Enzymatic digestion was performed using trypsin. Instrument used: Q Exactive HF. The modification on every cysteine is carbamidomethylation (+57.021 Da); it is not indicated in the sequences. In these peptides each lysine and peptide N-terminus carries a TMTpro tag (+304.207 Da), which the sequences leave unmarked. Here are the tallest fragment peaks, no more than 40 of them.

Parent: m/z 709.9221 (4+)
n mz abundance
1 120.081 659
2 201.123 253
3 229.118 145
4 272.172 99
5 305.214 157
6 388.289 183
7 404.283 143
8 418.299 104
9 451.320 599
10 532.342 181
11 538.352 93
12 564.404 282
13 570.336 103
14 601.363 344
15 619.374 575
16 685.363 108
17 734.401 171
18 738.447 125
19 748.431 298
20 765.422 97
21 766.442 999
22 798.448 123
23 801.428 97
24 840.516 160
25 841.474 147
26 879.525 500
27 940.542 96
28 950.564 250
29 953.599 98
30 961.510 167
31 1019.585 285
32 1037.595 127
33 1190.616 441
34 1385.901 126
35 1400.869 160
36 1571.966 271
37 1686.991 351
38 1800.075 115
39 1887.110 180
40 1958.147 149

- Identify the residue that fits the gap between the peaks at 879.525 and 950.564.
  The two peaks differ by 71.039; this matches alanine (A), residue mass 71.037.

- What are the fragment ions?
  * 766.442 = b4
* 120.081 = immonium F
* 451.320 = y1
* 619.374 = b3
* 879.525 = b5
* 1686.991 = y9
* 601.363 = b3-H2O
* 748.431 = b4-H2O
* 1019.585 = b7-H2O
* 564.404 = y2
* 1571.966 = y8
* 201.123 = internal SL
* 950.564 = b6
* 532.342 = b2
* 1887.110 = y11
* 734.401 = internal DGEK
* 840.516 = y4
* 305.214 = tag ion
* 1958.147 = y12
* 229.118 = internal LD
* 404.283 = b1
* 1037.595 = b7
* 1385.901 = y6
* 738.447 = a4
* 1800.075 = y10
* 953.599 = y5

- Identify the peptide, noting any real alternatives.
  VQSFLASLDGEKLEFLK
Reliability: 99%

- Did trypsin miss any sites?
  Yes, 1; the enzyme did not cut after K12.

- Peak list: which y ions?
  y1, y2, y4, y5, y6, y8, y9, y10, y11 and y12.

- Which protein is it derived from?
  Family with sequence similarity 114, member A1 (Fam114a1, A0A8I5ZXD6), residues 334 to 350 (other genes whose proteins hold it: 1).